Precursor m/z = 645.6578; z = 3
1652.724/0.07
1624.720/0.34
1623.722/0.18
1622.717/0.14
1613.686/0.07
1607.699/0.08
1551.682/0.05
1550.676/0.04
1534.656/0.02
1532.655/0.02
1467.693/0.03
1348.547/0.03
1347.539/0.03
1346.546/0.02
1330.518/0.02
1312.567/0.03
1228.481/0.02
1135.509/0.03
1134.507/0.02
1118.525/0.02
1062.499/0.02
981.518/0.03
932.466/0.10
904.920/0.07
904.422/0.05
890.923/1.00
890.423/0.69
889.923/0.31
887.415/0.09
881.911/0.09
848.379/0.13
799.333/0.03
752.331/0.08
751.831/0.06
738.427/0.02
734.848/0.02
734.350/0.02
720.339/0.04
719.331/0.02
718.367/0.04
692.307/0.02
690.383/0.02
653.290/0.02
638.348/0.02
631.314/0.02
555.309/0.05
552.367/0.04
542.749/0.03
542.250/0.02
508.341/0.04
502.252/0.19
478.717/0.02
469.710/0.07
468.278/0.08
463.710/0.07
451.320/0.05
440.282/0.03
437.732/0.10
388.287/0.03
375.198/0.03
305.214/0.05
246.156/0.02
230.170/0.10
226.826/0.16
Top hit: [TMTpro]-YSYVDENGETK[TMTpro] plus a sodium ion in place of a proton (+21.982 Da), site not determined [tentative, 40%]
Measured neutral mass: 1933.952 Da
What each peak is:
1652.724/0.07 <n/a>
1624.720/0.34 <n/a>
1623.722/0.18 <n/a>
1622.717/0.14 <n/a>
1613.686/0.07 <n/a>
1607.699/0.08 <n/a>
1551.682/0.05 <n/a>
1550.676/0.04 <n/a>
1534.656/0.02 <n/a>
1532.655/0.02 <n/a>
1467.693/0.03 <y10>
1348.547/0.03 <n/a>
1347.539/0.03 <n/a>
1346.546/0.02 <n/a>
1330.518/0.02 <n/a>
1312.567/0.03 <n/a>
1228.481/0.02 <n/a>
1135.509/0.03 <n/a>
1134.507/0.02 <n/a>
1118.525/0.02 <y7>
1062.499/0.02 <n/a>
981.518/0.03 <n/a>
932.466/0.10 <b5>
904.920/0.07 <n/a>
904.422/0.05 <n/a>
890.923/1.00 <n/a>
890.423/0.69 <n/a>
889.923/0.31 <n/a>
887.415/0.09 <n/a>
881.911/0.09 <n/a>
848.379/0.13 <n/a>
799.333/0.03 <n/a>
752.331/0.08 <n/a>
751.831/0.06 <n/a>
738.427/0.02 <y4>
734.848/0.02 <y10^2 M+1>
734.350/0.02 <y10^2>
720.339/0.04 <n/a>
719.331/0.02 <n/a>
718.367/0.04 <b3>
692.307/0.02 <n/a>
690.383/0.02 <a3>
653.290/0.02 <n/a>
638.348/0.02 <n/a>
631.314/0.02 <n/a>
555.309/0.05 <b2>
552.367/0.04 <y2>
542.749/0.03 <n/a>
542.250/0.02 <n/a>
508.341/0.04 <n/a>
502.252/0.19 <y6^2>
478.717/0.02 <n/a>
469.710/0.07 <n/a>
468.278/0.08 <b1>
463.710/0.07 <n/a>
451.320/0.05 <y1>
440.282/0.03 <a1>
437.732/0.10 <n/a>
388.287/0.03 <n/a>
375.198/0.03 <n/a>
305.214/0.05 <cleaved tag>
246.156/0.02 <n/a>
230.170/0.10 <n/a>
226.826/0.16 <n/a>

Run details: The digesting enzyme was trypsin. The measurements were made on Orbitrap Fusion Lumos.